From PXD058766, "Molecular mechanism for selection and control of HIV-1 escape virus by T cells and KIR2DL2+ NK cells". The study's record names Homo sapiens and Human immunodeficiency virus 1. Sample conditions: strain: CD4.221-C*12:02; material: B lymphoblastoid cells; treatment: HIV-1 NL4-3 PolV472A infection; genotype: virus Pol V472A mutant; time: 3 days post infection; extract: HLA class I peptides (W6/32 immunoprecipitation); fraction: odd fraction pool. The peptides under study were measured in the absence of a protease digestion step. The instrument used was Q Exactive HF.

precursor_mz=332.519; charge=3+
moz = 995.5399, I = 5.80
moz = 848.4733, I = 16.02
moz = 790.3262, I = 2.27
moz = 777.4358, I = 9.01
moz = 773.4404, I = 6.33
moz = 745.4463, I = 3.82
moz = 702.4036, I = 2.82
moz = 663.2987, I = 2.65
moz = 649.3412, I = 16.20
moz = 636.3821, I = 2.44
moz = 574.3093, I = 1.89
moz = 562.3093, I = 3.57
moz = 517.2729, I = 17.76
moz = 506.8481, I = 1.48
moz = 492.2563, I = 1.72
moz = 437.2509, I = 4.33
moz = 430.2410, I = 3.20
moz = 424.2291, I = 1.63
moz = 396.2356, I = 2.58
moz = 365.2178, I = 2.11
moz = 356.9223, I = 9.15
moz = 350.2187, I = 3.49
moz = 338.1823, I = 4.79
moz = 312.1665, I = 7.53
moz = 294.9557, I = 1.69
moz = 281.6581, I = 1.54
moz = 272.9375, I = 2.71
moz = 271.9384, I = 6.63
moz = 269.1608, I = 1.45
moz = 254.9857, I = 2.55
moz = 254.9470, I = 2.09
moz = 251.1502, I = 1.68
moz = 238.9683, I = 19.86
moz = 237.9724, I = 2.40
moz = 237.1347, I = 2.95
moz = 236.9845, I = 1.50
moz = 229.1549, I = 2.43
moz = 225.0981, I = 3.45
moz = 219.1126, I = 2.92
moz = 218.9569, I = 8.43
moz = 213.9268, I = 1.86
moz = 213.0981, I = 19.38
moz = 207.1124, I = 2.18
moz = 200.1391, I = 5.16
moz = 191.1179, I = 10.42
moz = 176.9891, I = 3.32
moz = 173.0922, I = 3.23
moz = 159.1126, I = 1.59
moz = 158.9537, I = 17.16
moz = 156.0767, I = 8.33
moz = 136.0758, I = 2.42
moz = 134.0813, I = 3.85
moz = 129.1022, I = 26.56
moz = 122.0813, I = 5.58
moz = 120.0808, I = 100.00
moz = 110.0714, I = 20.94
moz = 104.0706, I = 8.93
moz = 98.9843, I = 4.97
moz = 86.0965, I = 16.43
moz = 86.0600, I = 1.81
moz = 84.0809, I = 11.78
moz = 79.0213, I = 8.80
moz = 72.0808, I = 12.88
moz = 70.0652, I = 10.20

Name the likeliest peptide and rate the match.
#1 FAKSHLVHG (99%)

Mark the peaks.
213.0981 → y(2)
312.1665 → y(3)
562.3093 → y(5)
281.6581 → y(5)^2+
649.3412 → y(6)
777.4358 → y(7)
848.4733 → y(8)
219.1126 → b(2)
191.1179 → a(2)
995.5399 → parent
200.1391 → internal-AK
225.0981 → internal-SH
237.1347 → internal-VH
251.1502 → internal-HL
338.1823 → internal-SHL
350.2187 → internal-HLV
424.2291 → internal-AKSH
437.2509 → internal-SHLV
72.0808 → imm. V
84.0809 → imm. K-NH3
86.0965 → imm. L/I
110.0714 → imm. H
120.0808 → imm. F

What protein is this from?
Nuclear pore complex protein Nup214 (NUP214, P35658, Homo sapiens), residues 1035 to 1043.

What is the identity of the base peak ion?
m/z 120.0808 = imm. F; the immonium ion of phenylalanine.